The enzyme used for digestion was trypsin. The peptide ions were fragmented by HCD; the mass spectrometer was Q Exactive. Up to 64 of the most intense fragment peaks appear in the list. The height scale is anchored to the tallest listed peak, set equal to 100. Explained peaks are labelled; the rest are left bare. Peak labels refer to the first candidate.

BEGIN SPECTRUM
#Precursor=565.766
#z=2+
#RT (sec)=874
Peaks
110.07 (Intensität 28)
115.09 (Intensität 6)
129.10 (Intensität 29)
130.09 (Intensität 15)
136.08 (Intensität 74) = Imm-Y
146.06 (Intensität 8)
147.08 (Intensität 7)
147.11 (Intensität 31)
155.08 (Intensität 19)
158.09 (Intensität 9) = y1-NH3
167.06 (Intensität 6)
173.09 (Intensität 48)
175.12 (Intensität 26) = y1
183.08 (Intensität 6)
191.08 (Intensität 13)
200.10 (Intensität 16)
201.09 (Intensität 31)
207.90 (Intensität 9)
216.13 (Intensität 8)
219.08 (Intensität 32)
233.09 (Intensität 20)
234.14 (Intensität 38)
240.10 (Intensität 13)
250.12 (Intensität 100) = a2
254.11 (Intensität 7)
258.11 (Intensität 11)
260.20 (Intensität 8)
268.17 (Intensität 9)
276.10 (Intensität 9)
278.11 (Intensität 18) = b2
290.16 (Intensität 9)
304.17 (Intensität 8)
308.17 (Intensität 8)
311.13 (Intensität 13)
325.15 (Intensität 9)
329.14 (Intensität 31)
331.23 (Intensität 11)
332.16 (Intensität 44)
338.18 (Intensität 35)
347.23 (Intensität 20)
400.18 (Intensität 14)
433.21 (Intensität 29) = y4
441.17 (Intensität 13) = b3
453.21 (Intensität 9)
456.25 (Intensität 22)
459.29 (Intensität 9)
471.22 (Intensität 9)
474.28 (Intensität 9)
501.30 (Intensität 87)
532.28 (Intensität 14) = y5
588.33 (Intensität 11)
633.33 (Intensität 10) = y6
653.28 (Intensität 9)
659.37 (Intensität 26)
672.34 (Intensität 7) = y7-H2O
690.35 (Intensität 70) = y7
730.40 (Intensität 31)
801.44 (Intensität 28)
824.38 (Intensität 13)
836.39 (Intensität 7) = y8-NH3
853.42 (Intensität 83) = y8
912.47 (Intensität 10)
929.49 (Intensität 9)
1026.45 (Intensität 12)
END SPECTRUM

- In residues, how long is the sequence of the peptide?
  Number of residues: 10.

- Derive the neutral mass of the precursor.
  1129.517 Da, from (m/z − 1.00728) × 2.

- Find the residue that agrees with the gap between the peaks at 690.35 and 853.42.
  Measured gap 163.07 versus residue mass 163.06: a match to tyrosine (Y).

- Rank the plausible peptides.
  NYYGTVGSNR
Probability: 0.99